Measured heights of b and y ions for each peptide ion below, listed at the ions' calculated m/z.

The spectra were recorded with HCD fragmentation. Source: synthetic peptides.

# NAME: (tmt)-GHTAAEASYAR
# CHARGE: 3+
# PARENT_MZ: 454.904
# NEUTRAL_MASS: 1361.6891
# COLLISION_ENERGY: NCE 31
|m/e|rel. int.|annotation|
|---:|---:|---:|
|175.119|4699|y1|
|212.629|3701|b2++|
|246.156|600|y2|
|263.153|8900|b3++|
|287.192|600|b1|
|298.671|7099|b4++|
|334.190|4099|b5++|
|398.711|2600|b6++|
|409.219|1800|y3|
|424.251|6401|b2|
|496.251|5297|y4|
|525.298|1000|b3|
|567.289|9999|y5|
|596.335|800|b4|
|696.331|7797|y6|
|767.368|8900|y7|
|838.405|2500|y8|
END

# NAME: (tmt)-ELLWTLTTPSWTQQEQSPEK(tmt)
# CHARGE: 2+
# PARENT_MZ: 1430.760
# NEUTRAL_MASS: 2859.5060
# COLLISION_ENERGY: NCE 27
|m/e|rel. int.|annotation|
|---:|---:|---:|
|359.213|1800|b1|
|376.276|4799|y1|
|472.297|3401|b2|
|585.381|8598|b3|
|602.371|9999|y3|
|689.403|5200|y4|
|771.460|7499|b4|
|817.462|2900|y5|
|837.420|400|y12++|
|872.508|6298|b5|
|946.504|1899|y6|
|985.592|7797|b6|
|1074.563|1600|y7|
|1086.640|6000|b7|
|1138.573|700|y17++|
|1187.687|9501|b8|
|1202.621|1200|y8|
|1303.669|1500|y9|
|1371.772|400|b10|
|1489.748|700|y10|
|1673.833|6401|y12|
|1774.881|700|y13|
|1875.929|900|y14|
END

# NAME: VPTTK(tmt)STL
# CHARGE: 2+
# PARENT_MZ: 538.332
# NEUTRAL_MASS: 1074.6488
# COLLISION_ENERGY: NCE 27
|m/e|rel. int.|annotation|
|---:|---:|---:|
|197.128|1100|b2|
|233.150|300|y2|
|298.176|400|b3|
|378.744|1100|b5++|
|422.260|900|b6++|
|440.271|700|y6++|
|472.784|1000|b7++|
|488.797|9999|y7++|
|677.440|600|y4|
|756.482|400|b5|
|778.487|1100|y5|
|843.514|400|b6|
|879.535|2099|y6|
END

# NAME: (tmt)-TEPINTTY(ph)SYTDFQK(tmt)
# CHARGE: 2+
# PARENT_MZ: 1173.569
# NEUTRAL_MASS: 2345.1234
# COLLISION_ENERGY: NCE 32
|m/e|rel. int.|annotation|
|---:|---:|---:|
|331.218|2300|b1|
|376.276|4199|y1|
|460.260|9999|b2|
|504.334|1899|y2|
|557.313|900|b3|
|651.403|5097|y3|
|670.397|2500|b4|
|766.430|1300|y4|
|784.440|1300|b5|
|867.477|1300|y5|
|885.488|800|b6|
|986.536|900|b7|
|1030.541|600|y6|
|1117.573|1100|y7|
|1360.602|200|y8|
|1461.650|800|y9|
|1562.698|600|y10|
|1676.741|500|y11|
|1695.735|500|b12|
|1886.877|800|y13|
END

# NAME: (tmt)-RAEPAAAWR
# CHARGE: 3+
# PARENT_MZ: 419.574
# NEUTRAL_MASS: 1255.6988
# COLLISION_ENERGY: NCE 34
|m/e|rel. int.|annotation|
|---:|---:|---:|
|175.119|3300|y1|
|193.639|1200|b1++|
|229.158|500|b2++|
|293.679|9999|b3++|
|336.185|1300|y6++|
|342.206|700|b4++|
|361.198|800|y2|
|377.724|1200|b5++|
|413.243|3401|b6++|
|432.235|1600|y3|
|448.761|4499|b7++|
|503.272|2800|y4|
|541.801|500|b8++|
|574.310|1500|y5|
|586.351|200|b3|
|671.362|4099|y6|
|754.441|100|b5|
|800.405|100|y7|
|825.478|200|b6|
|871.442|200|y8|
|896.515|500|b7|
END

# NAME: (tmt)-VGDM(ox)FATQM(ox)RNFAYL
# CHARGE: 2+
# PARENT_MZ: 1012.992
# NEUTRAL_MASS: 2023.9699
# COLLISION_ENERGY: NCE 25
|m/e|rel. int.|annotation|
|---:|---:|---:|
|329.239|3332|b1|
|501.287|9999|b3|
|865.913|3332|b13++|
|866.428|3332|b6|
|947.445|5000|b14++|
END